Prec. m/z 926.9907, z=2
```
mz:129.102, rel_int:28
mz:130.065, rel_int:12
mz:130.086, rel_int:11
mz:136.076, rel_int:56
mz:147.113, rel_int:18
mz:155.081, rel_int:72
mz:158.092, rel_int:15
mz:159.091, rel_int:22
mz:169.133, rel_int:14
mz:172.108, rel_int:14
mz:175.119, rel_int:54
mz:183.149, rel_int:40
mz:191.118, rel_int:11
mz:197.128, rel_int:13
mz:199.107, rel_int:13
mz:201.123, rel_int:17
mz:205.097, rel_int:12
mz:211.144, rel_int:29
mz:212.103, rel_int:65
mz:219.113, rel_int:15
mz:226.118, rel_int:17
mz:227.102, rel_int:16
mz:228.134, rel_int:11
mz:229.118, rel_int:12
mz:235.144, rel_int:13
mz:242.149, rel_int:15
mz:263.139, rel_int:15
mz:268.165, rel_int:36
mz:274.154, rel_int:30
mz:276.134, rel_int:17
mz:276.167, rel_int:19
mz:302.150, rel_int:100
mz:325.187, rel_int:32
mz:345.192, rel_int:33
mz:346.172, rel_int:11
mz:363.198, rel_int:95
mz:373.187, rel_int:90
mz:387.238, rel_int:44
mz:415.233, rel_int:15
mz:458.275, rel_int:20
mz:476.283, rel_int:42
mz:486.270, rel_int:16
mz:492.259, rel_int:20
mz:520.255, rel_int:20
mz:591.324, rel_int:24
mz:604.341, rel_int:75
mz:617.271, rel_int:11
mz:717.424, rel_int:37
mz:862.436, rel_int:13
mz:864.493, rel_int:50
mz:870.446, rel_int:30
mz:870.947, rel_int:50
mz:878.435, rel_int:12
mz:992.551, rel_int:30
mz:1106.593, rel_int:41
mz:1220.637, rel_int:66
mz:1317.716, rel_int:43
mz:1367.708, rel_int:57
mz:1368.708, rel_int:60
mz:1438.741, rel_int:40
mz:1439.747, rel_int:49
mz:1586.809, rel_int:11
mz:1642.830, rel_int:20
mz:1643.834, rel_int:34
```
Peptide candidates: {"LPGFAFNNQFIQISTR": "very high"}
Modifications: none
Monoisotopic mass: 1851.9632 Da
Backbone bonds with an ion: 15 of 15
Annotation:
int. PG: 155.08
y1-NH3+: 158.09
y1+: 175.12
a2+: 183.15
int. FA-CO: 191.12
int. IS: 201.12
int. GF: 205.10
b2+: 211.14
int. FA: 219.11
int. IQ: 242.15
b3+: 268.17
int. QF: 276.13
y2+: 276.17
int. PGF: 302.15
y3-NH3+: 346.17
y3+: 363.20
int. PGFA: 373.19
a4+: 387.24
b4+: 415.23
y4-H2O+: 458.28
y4+: 476.28
b5+: 486.27
int. PGFAF: 520.26
y5+: 604.34
y6+: 717.42
y7+: 864.49
y15++: 870.45
y15++ isotope: 870.95
y8+: 992.55
y9+: 1106.59
y10+: 1220.64
y11+: 1367.71
y11+ isotope: 1368.71
y12+: 1438.74
y12+ isotope: 1439.75
y14+: 1642.83
y14+ isotope: 1643.83

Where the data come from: Proteolytic enzyme: trypsin. Instrument: Q Exactive, HCD.